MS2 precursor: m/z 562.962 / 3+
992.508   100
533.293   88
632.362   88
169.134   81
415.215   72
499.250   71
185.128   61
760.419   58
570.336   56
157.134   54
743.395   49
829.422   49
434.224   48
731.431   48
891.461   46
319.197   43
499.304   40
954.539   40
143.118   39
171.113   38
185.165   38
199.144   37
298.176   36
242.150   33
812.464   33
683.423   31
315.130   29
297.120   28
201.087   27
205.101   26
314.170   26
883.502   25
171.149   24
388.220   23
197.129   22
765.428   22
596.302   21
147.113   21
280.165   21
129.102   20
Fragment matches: {"y1+ +K": 147.113, "y3+ +TA": 319.197, "y4+ +D": 434.224, "y5+ +V": 533.293, "y6+ +V": 632.362, "y7+ +Q": 760.419, "y8+ +M": 891.461, "y9+ +T": 992.508, "b2+ +LA": 185.128, "b3+ +E": 314.170, "b5+ +GQ": 499.250, "b6+ +P": 596.302, "y1-H2O+": 129.102, "y7-NH3+": 743.395, "a2+": 157.134, "int. PV-CO": 169.134, "int. VV-CO": 171.149, "int. PV": 197.129, "int. VV": 199.144, "int. AE": 201.087, "int. PVT-H2O": 280.165, "int. EGQ-H2O": 297.120, "int. PVT": 298.176, "int. EGQ": 315.130, "int. VVDT": 415.215}
Suggested sequence: LAEGQPVTMQVVDTAK
Estimated confidence: confident, 99%
Modified residues: none | Formula: C72H123N19O25S | Calculated monoisotopic mass: 1685.8658 Da | Backbone bonds with an ion: 12 of 15 | Protein match: Cold shock domain-containing protein (EHO51_06875, A0A3G8M434) | Neutral mass: 1685.864 Da
Apparently also in the isolation window: AVAAELAGPLGR (2+), giving b2+ 171.113, b3+ 242.150, y6+ 570.336, y7+ 683.423, y8+ 812.464, y9+ 883.502, y10+ 954.539

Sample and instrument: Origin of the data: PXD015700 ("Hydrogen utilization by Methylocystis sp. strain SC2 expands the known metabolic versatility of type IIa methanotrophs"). The sample was obtained from Methylocystis hydrogenophila. Conditions of this sample: strain: SC2; material: cells. Protease: trypsin. The spectra were recorded on Q Exactive.